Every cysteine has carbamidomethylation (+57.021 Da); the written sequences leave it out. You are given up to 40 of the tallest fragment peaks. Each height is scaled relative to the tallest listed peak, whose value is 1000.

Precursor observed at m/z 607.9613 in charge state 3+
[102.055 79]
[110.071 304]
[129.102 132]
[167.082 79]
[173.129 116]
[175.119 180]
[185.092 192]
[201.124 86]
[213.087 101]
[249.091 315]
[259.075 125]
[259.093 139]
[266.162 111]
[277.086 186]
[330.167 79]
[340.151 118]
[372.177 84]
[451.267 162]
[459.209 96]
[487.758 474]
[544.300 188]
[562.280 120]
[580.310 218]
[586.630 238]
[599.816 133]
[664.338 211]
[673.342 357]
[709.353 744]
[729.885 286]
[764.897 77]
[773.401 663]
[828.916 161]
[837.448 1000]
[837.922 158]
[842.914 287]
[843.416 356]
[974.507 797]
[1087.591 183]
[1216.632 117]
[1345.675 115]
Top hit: M[+15.9949]ESLEEIHKEEYLR - 99%
Modified residues: oxidation on M1
Formula: C78H124N20O28S
Mass error: +0.3 ppm
Observed mass: 1820.862 Da
Order taken from the database: Y12-L13
What each peak is:
102.055 imm E
110.071 imm H
173.129 int(SL-CO)
175.119 y1
201.124 int(SL)
213.087 b2-CH4SO
249.091 a2
259.075 b2-H2O
259.093 int(EE)
266.162 int(HK)
277.086 b2
330.167 int(ESL)
372.177 int(LEE)
451.267 y3
459.209 int(ESLE)
487.758 y7^2
544.300 y8^2
580.310 y4
586.630 prec-CH4SO^3
599.816 y9-H2O^2
664.338 y10-H2O^2
673.342 y10^2
709.353 y5
729.885 y11^2
773.401 y12^2
828.916 y13-H2O^2
837.448 y6
837.922 y13^2
974.507 y7
1087.591 y8
1216.632 y9
1345.675 y10

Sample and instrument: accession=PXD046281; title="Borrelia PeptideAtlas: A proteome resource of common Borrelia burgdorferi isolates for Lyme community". Sample from Borreliella burgdorferi. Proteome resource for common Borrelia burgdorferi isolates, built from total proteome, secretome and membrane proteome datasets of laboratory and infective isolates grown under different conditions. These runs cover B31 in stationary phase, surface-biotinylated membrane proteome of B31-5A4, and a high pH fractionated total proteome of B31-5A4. Sample conditions: run type: fraction series; strain: B31-5A4; extract: total proteome, high pH reversed-phase fractionation; fraction: fraction 10.